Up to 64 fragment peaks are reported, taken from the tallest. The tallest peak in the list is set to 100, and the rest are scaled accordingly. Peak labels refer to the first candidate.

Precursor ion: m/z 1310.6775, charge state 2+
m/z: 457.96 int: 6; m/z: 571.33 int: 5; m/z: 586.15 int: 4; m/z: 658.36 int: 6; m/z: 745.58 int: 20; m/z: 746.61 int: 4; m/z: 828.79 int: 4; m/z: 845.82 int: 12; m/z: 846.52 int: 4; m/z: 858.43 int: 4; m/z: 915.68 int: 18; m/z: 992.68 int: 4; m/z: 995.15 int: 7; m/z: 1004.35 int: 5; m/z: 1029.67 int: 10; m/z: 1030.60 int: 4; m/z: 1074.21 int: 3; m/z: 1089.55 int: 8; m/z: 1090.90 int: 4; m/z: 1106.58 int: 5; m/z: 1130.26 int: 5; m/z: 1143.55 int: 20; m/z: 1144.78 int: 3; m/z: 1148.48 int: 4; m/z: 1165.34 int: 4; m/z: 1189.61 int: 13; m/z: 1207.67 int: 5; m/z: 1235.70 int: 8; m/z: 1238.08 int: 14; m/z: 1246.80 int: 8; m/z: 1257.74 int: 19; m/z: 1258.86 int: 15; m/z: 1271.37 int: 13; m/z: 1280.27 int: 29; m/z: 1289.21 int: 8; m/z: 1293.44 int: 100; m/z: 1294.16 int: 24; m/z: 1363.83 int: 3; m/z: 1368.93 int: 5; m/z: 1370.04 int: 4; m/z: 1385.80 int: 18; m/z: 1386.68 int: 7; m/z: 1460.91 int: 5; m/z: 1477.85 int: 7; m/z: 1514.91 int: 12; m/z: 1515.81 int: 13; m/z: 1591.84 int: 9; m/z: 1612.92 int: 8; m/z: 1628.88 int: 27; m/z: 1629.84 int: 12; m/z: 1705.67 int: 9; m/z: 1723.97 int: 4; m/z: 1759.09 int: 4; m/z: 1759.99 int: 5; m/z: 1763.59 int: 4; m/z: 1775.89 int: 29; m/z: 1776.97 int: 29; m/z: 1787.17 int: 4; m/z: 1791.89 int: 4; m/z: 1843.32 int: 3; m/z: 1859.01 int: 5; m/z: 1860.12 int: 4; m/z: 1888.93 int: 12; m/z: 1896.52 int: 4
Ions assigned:
* 1776.97 = y(16) iso1
* 1775.89 = y(16)
* 1628.88 = y(15)
* 745.58 = y(7)
* 1143.55 = y(11)
* 1257.74 = y(12)
* 1385.80 = y(13)
* 915.68 = y(9)
* 1258.86 = y(12) iso1
* 1515.81 = y(14) iso1
* 1629.84 = y(15) iso1
* 1888.93 = y(17)
* 1514.91 = y(14)
* 1029.67 = y(10)
* 1705.67 = b(14)
* 1591.84 = b(13)
* 1246.80 = y(22)^2
* 1235.70 = b(10)
* 1089.55 = b(9)-17
* 1386.68 = y(13) iso1
* 1477.85 = b(12)
* 658.36 = y(6)
* 1106.58 = b(9)
* 1859.01 = b(16)-17
* 1460.91 = b(12)-17
* 1207.67 = a(10)
* 571.33 = y(5)
* 1030.60 = y(10) iso1
* 858.43 = y(8)
* 992.68 = b(8)
* 1860.12 = b(16)-17 iso1
* 746.61 = y(7) iso1
* 1363.83 = b(11)
Top hit: KPTQNYIFNEQNNNGLSSLIIGR, 99%
PTMs: none
Molecular formula: C114H182N34O37
Calculated monoisotopic mass: 2619.3405 Da
Mass error: -0.0 ppm
From protein: non-specific protein-tyrosine kinase (capB, A0A0H3K5M2)

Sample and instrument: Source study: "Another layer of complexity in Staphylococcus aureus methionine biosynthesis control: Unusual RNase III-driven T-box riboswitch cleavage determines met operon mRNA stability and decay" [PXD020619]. The sample was obtained from Staphylococcus aureus subsp. aureus str. Newman. Conditions of this sample: strain: Newman; material: cells; medium: chemically defined medium without methionine; treatment: methionine addition after methionine deprivation; dose: 10 mM methionine. Proteins were proteolysed with trypsin. Fragments were measured at unit resolution, so match them within 0.5 m/z.